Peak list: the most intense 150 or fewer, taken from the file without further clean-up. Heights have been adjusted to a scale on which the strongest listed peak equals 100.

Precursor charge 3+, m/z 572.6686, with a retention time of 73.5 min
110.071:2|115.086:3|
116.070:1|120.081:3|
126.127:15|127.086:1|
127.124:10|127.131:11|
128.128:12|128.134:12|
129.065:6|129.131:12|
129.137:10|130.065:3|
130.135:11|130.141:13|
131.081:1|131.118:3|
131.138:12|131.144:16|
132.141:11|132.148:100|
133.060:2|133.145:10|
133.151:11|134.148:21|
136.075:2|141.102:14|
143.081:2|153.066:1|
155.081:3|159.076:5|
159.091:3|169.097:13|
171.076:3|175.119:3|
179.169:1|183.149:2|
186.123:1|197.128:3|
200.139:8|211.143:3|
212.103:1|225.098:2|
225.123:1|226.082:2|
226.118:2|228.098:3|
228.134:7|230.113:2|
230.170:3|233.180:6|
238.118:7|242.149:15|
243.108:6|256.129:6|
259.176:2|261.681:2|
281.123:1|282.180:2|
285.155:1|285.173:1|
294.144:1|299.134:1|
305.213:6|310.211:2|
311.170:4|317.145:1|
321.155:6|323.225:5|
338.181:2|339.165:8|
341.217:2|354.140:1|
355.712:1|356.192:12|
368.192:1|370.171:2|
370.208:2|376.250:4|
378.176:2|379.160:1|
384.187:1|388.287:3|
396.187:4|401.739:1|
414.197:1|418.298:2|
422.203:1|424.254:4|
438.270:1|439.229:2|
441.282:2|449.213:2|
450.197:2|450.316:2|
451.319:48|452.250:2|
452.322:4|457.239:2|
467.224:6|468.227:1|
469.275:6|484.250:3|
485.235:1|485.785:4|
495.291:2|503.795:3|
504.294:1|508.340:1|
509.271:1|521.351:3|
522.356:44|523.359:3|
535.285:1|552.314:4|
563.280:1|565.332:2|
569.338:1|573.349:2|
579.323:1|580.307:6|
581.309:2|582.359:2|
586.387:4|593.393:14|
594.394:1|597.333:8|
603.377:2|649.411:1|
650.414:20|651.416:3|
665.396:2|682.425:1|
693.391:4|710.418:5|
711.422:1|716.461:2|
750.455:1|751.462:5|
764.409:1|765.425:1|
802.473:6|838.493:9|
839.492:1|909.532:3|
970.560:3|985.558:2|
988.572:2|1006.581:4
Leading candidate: GALQNIIPASTGAAK[TMTpro] (prob. 99%)
Modified residues: a TMTpro tag on K15
Theoretical neutral mass: 1714.9902 Da
Mass error: -3.6 ppm
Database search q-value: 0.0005
Protein match: Glyceraldehyde-3-phosphate dehydrogenase (GAPDH, P04406)
Position in protein: 201-215
Explained peaks: [(451.319, "y1"), (522.356, "y2"), (261.681, "y2++"), (593.393, "y3"), (650.414, "y4"), (751.462, "y5"), (838.493, "y6"), (909.532, "y7"), (1006.581, "y8"), (503.795, "y8++"), (242.149, "b3"), (370.208, "b4"), (484.250, "b5"), (597.333, "b6"), (710.418, "b7"), (988.572, "y8-H2O"), (467.224, "b5-NH3"), (579.323, "b6-H2O"), (580.307, "b6-NH3"), (693.391, "b7-NH3"), (569.338, "a6"), (682.425, "a7"), (115.086, "internal-AA-CO"), (129.065, "internal-GA"), (131.081, "internal-AS-CO"), (141.102, "internal-PA-CO"), (143.081, "internal-AA"), (159.076, "internal-AS"), (169.097, "internal-PA"), (183.149, "internal-IP-CO"), (200.139, "internal-NI-CO"), (211.143, "internal-IP"), (212.103, "internal-TGA-H2O"), (228.134, "internal-NI"), (230.113, "internal-TGA"), (238.118, "internal-PAS-H2O"), (243.108, "internal-QN"), (256.129, "internal-PAS"), (282.180, "internal-IPA"), (317.145, "internal-ASTG"), (341.217, "internal-NII"), (356.192, "internal-LQN"), (414.197, "internal-PASTG"), (438.270, "internal-NIIP"), (469.275, "internal-LQNI"), (485.235, "internal-PASTGA"), (305.213, "tag ion"), (126.127, "tag reporter"), (127.124, "tag reporter"), (127.131, "tag reporter"), (128.128, "tag reporter"), (128.134, "tag reporter"), (129.131, "tag reporter"), (129.137, "tag reporter"), (130.135, "tag reporter"), (130.141, "tag reporter"), (131.138, "tag reporter"), (131.144, "tag reporter"), (132.141, "tag reporter"), (132.148, "tag reporter"), (133.145, "tag reporter"), (133.151, "tag reporter"), (134.148, "tag reporter"), (452.322, "y1 iso1"), (468.227, "b5-NH3 iso1"), (504.294, "y8++ iso1"), (523.359, "y2 iso1"), (581.309, "b6-NH3 iso1"), (594.394, "y3 iso1"), (651.416, "y4 iso1"), (711.422, "b7 iso1"), (839.492, "y6 iso1")]

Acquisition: Sample organism: Homo sapiens. Proteins were cut into peptides with trypsin. The spectra come from Orbitrap Exploris 480, and fragmentation was by HCD.